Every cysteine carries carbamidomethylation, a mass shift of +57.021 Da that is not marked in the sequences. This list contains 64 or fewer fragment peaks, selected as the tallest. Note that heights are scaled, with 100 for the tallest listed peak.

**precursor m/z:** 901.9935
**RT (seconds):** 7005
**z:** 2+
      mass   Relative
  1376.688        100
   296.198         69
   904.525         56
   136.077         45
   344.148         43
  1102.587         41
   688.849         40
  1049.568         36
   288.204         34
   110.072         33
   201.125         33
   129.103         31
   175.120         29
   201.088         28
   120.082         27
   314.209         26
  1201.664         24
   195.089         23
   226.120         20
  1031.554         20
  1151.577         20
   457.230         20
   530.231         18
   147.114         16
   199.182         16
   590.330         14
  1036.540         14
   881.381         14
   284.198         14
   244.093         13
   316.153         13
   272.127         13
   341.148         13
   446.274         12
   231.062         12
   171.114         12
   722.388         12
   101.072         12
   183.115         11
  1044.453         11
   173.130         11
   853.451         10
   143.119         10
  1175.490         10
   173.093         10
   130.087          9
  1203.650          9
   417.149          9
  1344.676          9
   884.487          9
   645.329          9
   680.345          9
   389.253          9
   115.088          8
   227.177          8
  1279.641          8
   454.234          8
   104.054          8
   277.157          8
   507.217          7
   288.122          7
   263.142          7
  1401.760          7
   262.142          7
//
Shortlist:
1. LSIIPQDSQVFEGTIR, 0.99
Modifications: none | Elemental formula: C80H131N21O26 | Calculated mass: 1801.9574 Da | Precursor mass error: +8.3 ppm | Protein: ATP-binding cassette glutathione S-conjugate transporter (YCF1, A0A1D8PR42) | Position in protein: 1387-1402 | Species: Candida albicans | Observed mass: 1801.972 Da | Residues the ladder does not order: L1-S2, S8-V10, F11-E12
Identified fragments: 101.07 -> Q immonium; 120.08 -> F immonium; 173.13 -> a2; 175.12 -> y1; 183.12 -> b2-H2O; 201.13 -> b2; 288.12 -> internal EGT; 288.20 -> y2; 296.20 -> b3-H2O; 314.21 -> b3; 341.15 -> internal PQD; 389.25 -> y3; 446.27 -> y4; 454.23 -> internal IPQD; 688.85 -> y12^2; 722.39 -> y6; 1036.54 -> y9; 1151.58 -> y10; 1279.64 -> y11; 1376.69 -> y12

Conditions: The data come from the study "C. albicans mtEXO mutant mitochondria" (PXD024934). The specimen is from Candida albicans. Sample details: material: isolated mitochondria; extract: FASP trypsin digest. Proteolytic enzyme: trypsin. Peptides were fragmented with HCD and the spectra were recorded on LTQ Orbitrap Elite.